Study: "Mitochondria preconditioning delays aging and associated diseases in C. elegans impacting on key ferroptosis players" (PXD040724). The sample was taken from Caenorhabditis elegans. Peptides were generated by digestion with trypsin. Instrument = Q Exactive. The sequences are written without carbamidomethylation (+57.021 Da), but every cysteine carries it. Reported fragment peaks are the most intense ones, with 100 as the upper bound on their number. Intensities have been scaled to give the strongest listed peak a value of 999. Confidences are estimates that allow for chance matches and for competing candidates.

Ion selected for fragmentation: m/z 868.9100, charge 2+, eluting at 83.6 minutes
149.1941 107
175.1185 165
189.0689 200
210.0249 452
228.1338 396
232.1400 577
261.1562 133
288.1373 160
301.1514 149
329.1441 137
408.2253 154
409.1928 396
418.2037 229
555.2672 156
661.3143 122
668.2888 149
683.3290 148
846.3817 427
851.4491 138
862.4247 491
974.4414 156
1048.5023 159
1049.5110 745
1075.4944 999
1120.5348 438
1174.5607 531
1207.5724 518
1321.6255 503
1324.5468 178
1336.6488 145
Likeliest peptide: GMVQFVTQYQHADGR
Chance of being right: 0.99
Alternative assignments: none close
Modifications: none
Calculated monoisotopic mass: 1735.8100 Da
Error: -2.6 ppm
Intensity explained: 50%
Cleavages seen: 11 of 14
Measured neutral mass: 1735.805 Da
Peak annotations: 175.12 -> y1, 232.14 -> y2, 418.20 -> y4, 555.27 -> y5, 846.38 -> y7, 974.44 -> y8, 1075.49 -> y9, 1174.56 -> y10, 1321.63 -> y11, 661.31 -> y11^2, 189.07 -> b2, 288.14 -> b3, 228.13 -> internal VQ